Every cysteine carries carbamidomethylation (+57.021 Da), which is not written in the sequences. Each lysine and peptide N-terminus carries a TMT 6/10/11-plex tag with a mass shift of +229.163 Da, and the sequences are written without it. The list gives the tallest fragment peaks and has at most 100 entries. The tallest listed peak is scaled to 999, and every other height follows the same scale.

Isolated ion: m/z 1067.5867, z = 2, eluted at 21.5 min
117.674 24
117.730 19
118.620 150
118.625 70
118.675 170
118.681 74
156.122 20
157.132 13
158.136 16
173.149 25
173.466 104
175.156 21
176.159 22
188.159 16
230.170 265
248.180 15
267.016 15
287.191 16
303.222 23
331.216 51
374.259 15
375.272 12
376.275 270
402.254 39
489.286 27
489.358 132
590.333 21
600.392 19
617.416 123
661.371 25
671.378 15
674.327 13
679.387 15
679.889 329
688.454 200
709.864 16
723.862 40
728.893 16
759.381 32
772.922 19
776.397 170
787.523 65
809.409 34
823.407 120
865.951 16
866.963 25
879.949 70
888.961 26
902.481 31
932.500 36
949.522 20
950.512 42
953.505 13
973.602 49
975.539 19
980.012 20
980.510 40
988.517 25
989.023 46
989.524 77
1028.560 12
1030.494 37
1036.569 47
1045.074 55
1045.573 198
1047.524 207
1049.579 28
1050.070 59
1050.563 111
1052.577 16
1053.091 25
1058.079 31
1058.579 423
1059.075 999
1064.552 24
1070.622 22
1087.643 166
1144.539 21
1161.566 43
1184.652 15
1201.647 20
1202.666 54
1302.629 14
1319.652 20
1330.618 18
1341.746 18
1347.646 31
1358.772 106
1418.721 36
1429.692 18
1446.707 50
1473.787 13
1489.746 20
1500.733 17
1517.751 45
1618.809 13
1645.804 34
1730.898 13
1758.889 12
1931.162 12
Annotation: 376.275: y1 +K, 489.358: y2 +L, 617.416: y3 +Q, 688.454: y4 +A, 787.523: y5 +V, 973.602: y6 +W, 1087.643: y7 +N, 1202.666: y8 +D, 1358.772: y9 +R, 679.889: y9(2+), 1473.787: y10 +D, 772.922: y11(2+) +A, 866.963: y13(2+) +ST, 902.481: y14(2+) +A, 331.216: b1 +T, 402.254: b2 +A, 489.286: b3 +S, 590.333: b4 +T, 661.371: b5 +A, 776.397: b6 +D, 932.500: b7 +R, 1047.524: b8 +D, 1161.566: b9 +N, 1347.646: b10 +W, 674.327: b10(2+), 1446.707: b11 +V, 723.862: b11(2+), 1517.751: b12 +A, 759.381: b12(2+), 1645.804: b13 +Q, 823.407: b13(2+), 1758.889: b14 +L, 879.949: b14(2+), 600.392: y3-17, 1070.622: y7-17, 1184.652: y8-18, 1341.746: y9-17, 671.378: y9-17(2+), 728.893: y10-17(2+), 1030.494: b8-17, 1144.539: b9-17, 1330.618: b10-17, 1429.692: b11-17, 1500.733: b12-17, 303.222: a1, 374.259: a2, 1319.652: a10, 1418.721: a11, 1730.898: a14, 1058.579: precursor-18(2+), 1059.075: precursor-17(2+), 230.170: intact tag
Best match: TASTADRDNWVAQLK
Conf.: almost certain
Close rivals: nothing close
Elemental formula: C87[13C]8H154N24[15N]2O29 | Mass error: +0.2 ppm | Backbone bonds with an ion: 14 of 14 | Protein: Meiotic expression up-regulated protein 6 PH domain-containing protein (CTHT_0073550, G0SHV9) | Position in protein: 181-195 | Organism: Chaetomium thermophilum | Observed mass: 2133.159 Da | Order taken from the database: none

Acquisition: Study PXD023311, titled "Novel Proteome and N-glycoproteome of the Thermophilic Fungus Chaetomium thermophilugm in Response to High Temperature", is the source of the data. The sample material stems from Thermochaetoides thermophila. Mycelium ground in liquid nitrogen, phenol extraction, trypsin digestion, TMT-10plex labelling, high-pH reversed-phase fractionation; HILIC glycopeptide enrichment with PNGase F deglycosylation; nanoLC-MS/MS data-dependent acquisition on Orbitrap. Experimental condition: strain: CGMCC 3.17990; material: mycelium; medium: CCM medium; time: 3 days growth; temperature: 30, 50 and 55 °C mixed in one TMT set; fraction: 8. enzyme=trypsin. Spectra were acquired by HCD fragmentation; the instrument was Q Exactive Plus.